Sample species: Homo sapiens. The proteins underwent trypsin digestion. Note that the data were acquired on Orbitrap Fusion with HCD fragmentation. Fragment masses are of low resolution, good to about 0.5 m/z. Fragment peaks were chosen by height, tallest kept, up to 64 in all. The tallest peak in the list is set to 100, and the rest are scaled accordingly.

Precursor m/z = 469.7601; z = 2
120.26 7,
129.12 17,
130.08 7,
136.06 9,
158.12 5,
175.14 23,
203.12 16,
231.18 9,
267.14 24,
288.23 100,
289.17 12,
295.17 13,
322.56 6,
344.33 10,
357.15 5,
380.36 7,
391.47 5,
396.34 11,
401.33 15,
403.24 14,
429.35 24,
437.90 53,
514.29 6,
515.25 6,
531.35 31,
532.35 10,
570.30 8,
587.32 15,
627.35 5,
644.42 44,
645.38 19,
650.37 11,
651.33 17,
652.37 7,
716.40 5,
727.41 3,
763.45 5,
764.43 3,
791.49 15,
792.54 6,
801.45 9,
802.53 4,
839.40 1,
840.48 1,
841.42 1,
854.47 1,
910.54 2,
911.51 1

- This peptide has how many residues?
  Residues: 7.

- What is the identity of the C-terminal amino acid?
  That is arginine (R).

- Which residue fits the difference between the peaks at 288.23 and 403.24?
  The two peaks differ by 115.01; this matches aspartate (D), residue mass 115.03.

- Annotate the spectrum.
  175.14 -> y1, 288.23 -> y2, 403.24 -> y3, 531.35 -> y4, 644.42 -> y5, 791.49 -> y6, 396.34 -> y6++, 295.17 -> b2, 651.33 -> b5, 764.43 -> b6, 158.12 -> y1-NH3, 514.29 -> y4-NH3, 627.35 -> y5-NH3, 267.14 -> a2, 380.36 -> a3, 532.35 -> y4 13C, 645.38 -> y5 13C, 652.37 -> b5 13C, 792.54 -> y6 13C

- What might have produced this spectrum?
  M(+15.99)FLKDLR
Match probability: 99%

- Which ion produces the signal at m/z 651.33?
  That peak, m/z 651.33, is b5: the first 5 residues (MFLKD), charge 1+.